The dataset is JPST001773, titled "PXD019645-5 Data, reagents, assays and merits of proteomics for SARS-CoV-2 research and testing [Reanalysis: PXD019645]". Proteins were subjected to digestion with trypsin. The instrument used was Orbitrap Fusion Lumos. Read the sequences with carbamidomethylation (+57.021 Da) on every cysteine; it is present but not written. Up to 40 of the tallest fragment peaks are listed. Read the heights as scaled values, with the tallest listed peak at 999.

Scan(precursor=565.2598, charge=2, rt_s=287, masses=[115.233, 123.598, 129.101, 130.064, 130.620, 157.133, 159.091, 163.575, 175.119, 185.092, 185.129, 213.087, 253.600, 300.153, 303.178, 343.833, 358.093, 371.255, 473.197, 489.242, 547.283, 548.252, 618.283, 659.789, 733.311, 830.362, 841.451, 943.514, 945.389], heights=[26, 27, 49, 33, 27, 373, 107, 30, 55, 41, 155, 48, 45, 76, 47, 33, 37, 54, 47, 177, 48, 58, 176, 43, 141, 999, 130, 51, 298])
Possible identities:
1) AIDPDEGEAGR, very high
Mods: none; Chemical formula: C45H72N14O20; Theoretical neutral mass: 1128.5047 Da; Precursor error: +0.3 ppm; Matched intensity: 77%; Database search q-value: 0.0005; Order not shown by the fragments: A1-I2, G7-E8, A9-G10
Interpreted peaks: {"y1": 175.119, "y3": 303.178, "y5": 489.242, "y6": 618.283, "y7": 733.311, "y8": 830.362, "y9": 945.389, "y9^2": 473.197, "b2": 185.129, "b3": 300.153, "a2": 157.133, "internal DP-CO": 185.092, "internal DP": 213.087}